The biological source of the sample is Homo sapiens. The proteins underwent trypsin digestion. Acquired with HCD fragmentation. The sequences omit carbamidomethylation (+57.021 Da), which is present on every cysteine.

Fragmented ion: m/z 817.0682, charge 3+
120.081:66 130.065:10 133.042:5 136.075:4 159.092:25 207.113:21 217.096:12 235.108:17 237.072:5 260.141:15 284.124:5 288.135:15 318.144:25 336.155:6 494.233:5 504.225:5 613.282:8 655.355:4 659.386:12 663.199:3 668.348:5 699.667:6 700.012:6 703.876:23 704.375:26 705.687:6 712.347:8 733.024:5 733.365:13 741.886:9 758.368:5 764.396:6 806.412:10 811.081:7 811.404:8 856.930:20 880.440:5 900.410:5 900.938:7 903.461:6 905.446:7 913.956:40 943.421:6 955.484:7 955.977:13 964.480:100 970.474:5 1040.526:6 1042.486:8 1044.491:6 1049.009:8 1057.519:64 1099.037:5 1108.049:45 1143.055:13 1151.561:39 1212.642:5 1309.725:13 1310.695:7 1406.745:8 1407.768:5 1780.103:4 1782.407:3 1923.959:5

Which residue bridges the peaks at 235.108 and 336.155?
Spacing 101.047 -> threonine (T), residue mass 101.048.

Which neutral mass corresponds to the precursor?
(m/z − 1.00728) × 3 = 2448.183 Da.

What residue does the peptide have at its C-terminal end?
Lysine, i.e. K.

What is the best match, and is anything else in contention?
FSTWTNTEFRYLEDGGLERK
Conf.: secure, 99%

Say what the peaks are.
immonium F 120.081, immonium Y 136.075, immonium W 159.092, a2 207.113, b2-H2O 217.096, b2 235.108, internal-TW-CO 260.141, internal-TW 288.135, b3-H2O 318.144, b3 336.155, b4-H2O 504.225, y6 659.386, y11(2+) 668.348, y12-NH3(2+) 733.365, y12(2+) 741.886, y13(2+) 806.412, prec-NH3(3+) 811.404, y14(2+) 856.930, y8 903.461, y15-NH3(2+) 905.446, y15(2+) 913.956, y16-H2O(2+) 955.484, y16-NH3(2+) 955.977, y16(2+) 964.480, y17-NH3(2+) 1049.009, y17(2+) 1057.519, y18-H2O(2+) 1099.037, y18(2+) 1108.049, b19-H2O(2+) 1143.055, y19(2+) 1151.561

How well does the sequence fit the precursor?
Taking 817.0643 as the calculated m/z, the error equals +4.8 ppm.

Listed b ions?
b2 and b3.

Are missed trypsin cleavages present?
The peptide has 2, after R10 and R19.

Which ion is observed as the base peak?
m/z 964.480, ion y16(2+), the last 16 residues (TNTEFRYLEDGGLERK), charge 2+.